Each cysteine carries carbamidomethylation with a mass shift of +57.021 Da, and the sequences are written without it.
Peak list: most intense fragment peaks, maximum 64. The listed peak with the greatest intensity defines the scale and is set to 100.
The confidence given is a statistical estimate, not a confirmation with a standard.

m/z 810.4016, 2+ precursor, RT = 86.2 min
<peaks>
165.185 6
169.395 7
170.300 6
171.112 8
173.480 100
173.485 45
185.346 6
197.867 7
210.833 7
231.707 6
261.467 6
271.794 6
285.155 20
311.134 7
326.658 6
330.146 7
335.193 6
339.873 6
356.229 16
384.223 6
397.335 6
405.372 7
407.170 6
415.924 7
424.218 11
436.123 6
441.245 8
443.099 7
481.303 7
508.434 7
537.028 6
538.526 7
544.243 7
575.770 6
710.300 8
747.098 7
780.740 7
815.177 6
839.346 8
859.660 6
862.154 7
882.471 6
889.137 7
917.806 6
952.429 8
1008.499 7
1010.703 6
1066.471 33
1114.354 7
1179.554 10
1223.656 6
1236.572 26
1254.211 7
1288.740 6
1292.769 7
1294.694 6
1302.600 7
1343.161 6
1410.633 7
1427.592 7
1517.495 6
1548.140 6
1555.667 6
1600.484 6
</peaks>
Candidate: IGNVGINLEDMESTK (confidence 99%)
Modifications: none
Formula: C67H114N18O26S
Precursor mass error: +0.9 ppm
Intensity explained: 28%
Measured neutral mass: 1618.789 Da
Order taken from the database: I1-G2, D10-E12, S13-K15
Assignments:
171.11 → b(2)
285.16 → b(3)
335.19 → y(3)
356.23 → a(4)
384.22 → b(4)
424.22 → b(5)-NH3
441.25 → b(5)
710.30 → y(6)
839.35 → y(7)
952.43 → y(8)
1008.50 → b(10)-NH3
1066.47 → y(9)
1179.55 → y(10)
1236.57 → y(11)

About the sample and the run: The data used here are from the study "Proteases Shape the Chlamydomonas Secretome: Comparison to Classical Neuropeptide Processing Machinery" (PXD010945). The origin of the sample is Chlamydomonas reinhardtii. Sample conditions: material: soluble secretome of mating gametes; extract: SDS-PAGE gel slice, tryptic digest. Proteins were cut into peptides with trypsin. Fragmentation: HCD; instrument: Orbitrap Fusion.